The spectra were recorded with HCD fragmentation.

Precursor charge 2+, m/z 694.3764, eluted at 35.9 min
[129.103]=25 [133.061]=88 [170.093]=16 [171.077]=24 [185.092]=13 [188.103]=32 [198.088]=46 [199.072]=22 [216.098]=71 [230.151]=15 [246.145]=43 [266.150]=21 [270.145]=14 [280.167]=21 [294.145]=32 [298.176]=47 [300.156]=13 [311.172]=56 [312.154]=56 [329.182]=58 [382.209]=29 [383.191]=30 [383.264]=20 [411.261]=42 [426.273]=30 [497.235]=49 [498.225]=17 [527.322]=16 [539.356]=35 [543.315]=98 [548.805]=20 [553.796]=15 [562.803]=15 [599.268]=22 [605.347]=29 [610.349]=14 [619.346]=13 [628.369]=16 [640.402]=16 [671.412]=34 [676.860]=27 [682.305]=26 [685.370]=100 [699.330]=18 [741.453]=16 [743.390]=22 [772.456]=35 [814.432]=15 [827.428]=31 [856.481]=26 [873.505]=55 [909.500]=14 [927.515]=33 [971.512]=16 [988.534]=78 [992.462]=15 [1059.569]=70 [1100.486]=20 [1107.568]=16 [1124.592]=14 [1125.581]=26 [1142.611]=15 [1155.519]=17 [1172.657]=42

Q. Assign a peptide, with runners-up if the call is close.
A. QSLADTTKPSLIN
Est. probability: 0.99
Alternatives: none found

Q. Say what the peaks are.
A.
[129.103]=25[?] [133.061]=88[y1] [170.093]=16[?] [171.077]=24[?] [185.092]=13[int PS] [188.103]=32[a2] [198.088]=46[b2-18] [199.072]=22[b2-17] [216.098]=71[b2] [230.151]=15[int TK] [246.145]=43[y2] [266.150]=21[?] [270.145]=14[?] [280.167]=21[int PSL-18] [294.145]=32[?] [298.176]=47[int PSL] [300.156]=13[int LAD] [311.172]=56[b3-18] [312.154]=56[b3-17] [329.182]=58[b3] [382.209]=29[b4-18] [383.191]=30[b4-17] [383.264]=20[?] [411.261]=42[int PSLI] [426.273]=30[int KPSL] [497.235]=49[b5-18] [498.225]=17[b5-17] [527.322]=16[?] [539.356]=35[?] [543.315]=98[y5] [548.805]=20[?] [553.796]=15[?] [562.803]=15[b11-18^2] [599.268]=22[b6-17] [605.347]=29[?] [610.349]=14[?] [619.346]=13[b12-18^2] [628.369]=16[?] [640.402]=16[?] [671.412]=34[y6] [676.860]=27[?] [682.305]=26[?] [685.370]=100[prec-18^2] [699.330]=18[b7-18] [741.453]=16[?] [743.390]=22[?] [772.456]=35[y7] [814.432]=15[?] [827.428]=31[b8-18] [856.481]=26[y8-17] [873.505]=55[y8] [909.500]=14[?] [927.515]=33[?] [971.512]=16[y9-17] [988.534]=78[y9] [992.462]=15[?] [1059.569]=70[y10] [1100.486]=20[?] [1107.568]=16[?] [1124.592]=14[b11-18] [1125.581]=26[b11-17] [1142.611]=15[b11] [1155.519]=17[?] [1172.657]=42[y11]

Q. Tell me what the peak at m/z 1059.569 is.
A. The annotation at m/z 1059.569 is y10, which stands for the last 10 residues (ADTTKPSLIN), charge 1+.